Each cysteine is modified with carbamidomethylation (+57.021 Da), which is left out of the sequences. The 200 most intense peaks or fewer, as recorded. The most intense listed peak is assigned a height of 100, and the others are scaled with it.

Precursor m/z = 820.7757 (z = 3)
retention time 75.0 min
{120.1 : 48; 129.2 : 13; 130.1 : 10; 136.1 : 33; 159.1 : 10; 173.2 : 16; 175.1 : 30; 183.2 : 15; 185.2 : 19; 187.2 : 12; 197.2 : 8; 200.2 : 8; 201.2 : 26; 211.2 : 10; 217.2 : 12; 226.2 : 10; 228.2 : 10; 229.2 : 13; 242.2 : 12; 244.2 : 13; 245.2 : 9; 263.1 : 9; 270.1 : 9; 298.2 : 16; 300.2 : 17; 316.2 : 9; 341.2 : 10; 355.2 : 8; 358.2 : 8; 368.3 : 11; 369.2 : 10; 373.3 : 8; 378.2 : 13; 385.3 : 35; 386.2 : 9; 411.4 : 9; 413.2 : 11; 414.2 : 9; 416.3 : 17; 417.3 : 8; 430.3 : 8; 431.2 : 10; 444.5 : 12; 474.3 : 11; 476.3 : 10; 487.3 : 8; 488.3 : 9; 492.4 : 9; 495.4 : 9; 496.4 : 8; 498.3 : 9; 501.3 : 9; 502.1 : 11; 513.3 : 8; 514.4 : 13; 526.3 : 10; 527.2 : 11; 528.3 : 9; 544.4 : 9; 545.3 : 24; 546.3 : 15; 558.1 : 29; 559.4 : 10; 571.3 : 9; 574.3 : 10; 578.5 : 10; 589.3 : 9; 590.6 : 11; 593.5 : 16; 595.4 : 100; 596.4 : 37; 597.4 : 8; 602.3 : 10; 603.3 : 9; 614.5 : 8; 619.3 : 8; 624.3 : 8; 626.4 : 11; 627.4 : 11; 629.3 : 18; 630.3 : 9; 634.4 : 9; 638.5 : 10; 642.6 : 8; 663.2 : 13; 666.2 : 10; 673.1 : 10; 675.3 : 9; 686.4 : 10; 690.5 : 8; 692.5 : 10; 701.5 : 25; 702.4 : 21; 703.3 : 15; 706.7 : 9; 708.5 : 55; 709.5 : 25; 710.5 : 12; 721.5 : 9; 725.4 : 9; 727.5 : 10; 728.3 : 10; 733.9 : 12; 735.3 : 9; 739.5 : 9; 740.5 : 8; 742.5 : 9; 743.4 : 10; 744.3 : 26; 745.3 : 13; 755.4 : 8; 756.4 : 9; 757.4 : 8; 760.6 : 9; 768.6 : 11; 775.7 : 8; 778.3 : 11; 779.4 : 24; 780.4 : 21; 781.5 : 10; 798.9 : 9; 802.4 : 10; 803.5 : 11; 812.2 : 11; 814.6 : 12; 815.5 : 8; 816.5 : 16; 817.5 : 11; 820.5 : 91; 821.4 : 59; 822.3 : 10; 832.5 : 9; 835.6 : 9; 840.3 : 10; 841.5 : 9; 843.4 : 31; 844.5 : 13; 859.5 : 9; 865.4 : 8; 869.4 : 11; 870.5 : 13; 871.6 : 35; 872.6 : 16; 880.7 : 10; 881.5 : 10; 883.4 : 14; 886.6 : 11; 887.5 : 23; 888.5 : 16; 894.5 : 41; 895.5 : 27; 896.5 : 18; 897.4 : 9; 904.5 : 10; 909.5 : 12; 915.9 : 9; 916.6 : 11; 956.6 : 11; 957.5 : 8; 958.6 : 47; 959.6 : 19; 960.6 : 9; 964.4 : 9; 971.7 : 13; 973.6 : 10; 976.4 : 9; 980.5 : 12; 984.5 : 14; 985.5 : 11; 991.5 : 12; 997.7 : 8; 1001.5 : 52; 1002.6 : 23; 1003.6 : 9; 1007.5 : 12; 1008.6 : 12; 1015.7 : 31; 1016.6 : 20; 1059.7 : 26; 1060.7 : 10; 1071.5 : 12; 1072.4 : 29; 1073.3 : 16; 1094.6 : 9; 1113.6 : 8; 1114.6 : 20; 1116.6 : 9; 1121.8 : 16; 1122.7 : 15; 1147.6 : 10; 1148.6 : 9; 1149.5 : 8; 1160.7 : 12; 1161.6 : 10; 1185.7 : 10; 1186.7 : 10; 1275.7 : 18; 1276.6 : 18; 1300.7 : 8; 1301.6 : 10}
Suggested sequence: LPGGYTLNANLADTTSYLPIPLR 0.99
Molecular formula: C112H178N28O34
Calculated monoisotopic mass: 2459.3060 Da
Error: -0.3 ppm
Explained intensity: 27%
Bond coverage: 17 of 22
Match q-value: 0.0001
From protein: Uncharacterized protein (A0A913YWH6)
Position in protein: 187-209
Protein's organism: Exaiptasia diaphana
Precursor neutral mass: 2459.305 Da
Order taken from the database: L1-P2, G3-Y5, L7-N8, P21-L22
Peak assignments: 175.1 = y1 +R, 385.3 = y3 +PL, 498.3 = y4 +I, 595.4 = y5 +P, 708.5 = y6 +L, 871.6 = y7 +Y, 958.6 = y8 +S, 1160.7 = y10 +TT, 1275.7 = y11 +D, 638.5 = y11++, 211.2 = b2 +LP, 488.3 = b5 +GGY, 589.3 = b6 +T, 816.5 = b8 +LN, 887.5 = b9 +A, 1001.5 = b10 +N, 1114.6 = b11 +L, 1185.7 = b12 +A, 593.5 = b12++, 1300.7 = b13 +D, 701.5 = b14++ +T, 571.3 = b6-H2O, 183.2 = a2, 136.1 = imm. Y, 386.2 = y3 13C, 596.4 = y5 13C, 709.5 = y6 13C, 817.5 = b8 13C, 872.6 = y7 13C, 888.5 = b9 13C, 959.6 = y8 13C, 1002.6 = b10 13C, 1161.6 = y10 13C, 1276.6 = y11 13C

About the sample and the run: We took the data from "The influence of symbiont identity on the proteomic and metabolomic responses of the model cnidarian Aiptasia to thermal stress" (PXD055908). Organism(s): Exaiptasia diaphana. Recorded for this sample: material: host tissue fraction (symbionts removed). Proteolytic enzyme: trypsin. Acquisition: HCD on Orbitrap Fusion Lumos. Expect fragment mass errors of up to 0.5 m/z.